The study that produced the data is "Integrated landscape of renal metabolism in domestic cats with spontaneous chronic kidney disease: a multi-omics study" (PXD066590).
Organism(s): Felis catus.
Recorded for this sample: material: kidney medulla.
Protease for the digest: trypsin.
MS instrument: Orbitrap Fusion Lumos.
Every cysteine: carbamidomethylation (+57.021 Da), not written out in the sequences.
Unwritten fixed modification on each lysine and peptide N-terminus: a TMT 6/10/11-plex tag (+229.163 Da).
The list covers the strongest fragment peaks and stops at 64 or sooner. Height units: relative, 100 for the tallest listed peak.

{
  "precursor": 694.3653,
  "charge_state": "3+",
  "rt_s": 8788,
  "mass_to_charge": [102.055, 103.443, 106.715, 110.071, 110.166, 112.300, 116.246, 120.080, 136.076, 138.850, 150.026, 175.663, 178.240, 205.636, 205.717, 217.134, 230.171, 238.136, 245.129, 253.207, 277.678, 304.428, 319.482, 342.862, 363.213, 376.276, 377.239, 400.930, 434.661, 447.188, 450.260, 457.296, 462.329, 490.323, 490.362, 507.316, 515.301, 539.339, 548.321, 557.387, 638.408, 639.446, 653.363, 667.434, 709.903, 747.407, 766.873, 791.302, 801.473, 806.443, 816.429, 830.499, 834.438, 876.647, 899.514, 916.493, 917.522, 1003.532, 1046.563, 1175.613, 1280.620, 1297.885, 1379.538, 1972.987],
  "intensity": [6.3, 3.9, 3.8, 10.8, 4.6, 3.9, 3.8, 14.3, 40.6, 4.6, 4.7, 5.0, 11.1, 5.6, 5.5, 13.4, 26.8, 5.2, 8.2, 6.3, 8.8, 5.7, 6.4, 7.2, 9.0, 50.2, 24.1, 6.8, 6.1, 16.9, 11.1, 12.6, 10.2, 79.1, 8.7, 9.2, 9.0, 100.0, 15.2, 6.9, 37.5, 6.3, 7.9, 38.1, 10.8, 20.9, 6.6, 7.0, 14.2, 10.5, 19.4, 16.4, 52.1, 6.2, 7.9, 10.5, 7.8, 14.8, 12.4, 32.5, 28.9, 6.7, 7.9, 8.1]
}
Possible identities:
#1 FIPCSPFSDYVYK (prob. 99%)
Formula: C94[13C]8H147N17[15N]2O25S | Theoretical neutral mass: 2080.0745 Da | Error: -0.2 ppm | Share of listed intensity explained: 60% | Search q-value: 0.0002 | From protein: Amidohydrolase-related domain-containing protein (DPYSL3, A0ABI7Z0G8) | Taxon: Felis catus | Measured neutral mass: 2080.074 Da
Fragment annotation:
m/z 376.28: y1
m/z 539.34: y2
m/z 638.41: y3
m/z 801.47: y4
m/z 916.49: y5
m/z 1003.53: y6
m/z 377.24: b1
m/z 490.32: b2
m/z 747.41: b4
m/z 834.44: b5
m/z 1280.62: b9
m/z 816.43: b5-H2O
m/z 462.33: a2
m/z 806.44: a5
m/z 217.13: internal PF-CO
m/z 245.13: internal PF
m/z 447.19: internal PFSD
m/z 120.08: imm. F
m/z 136.08: imm. Y
m/z 230.17: cleaved tag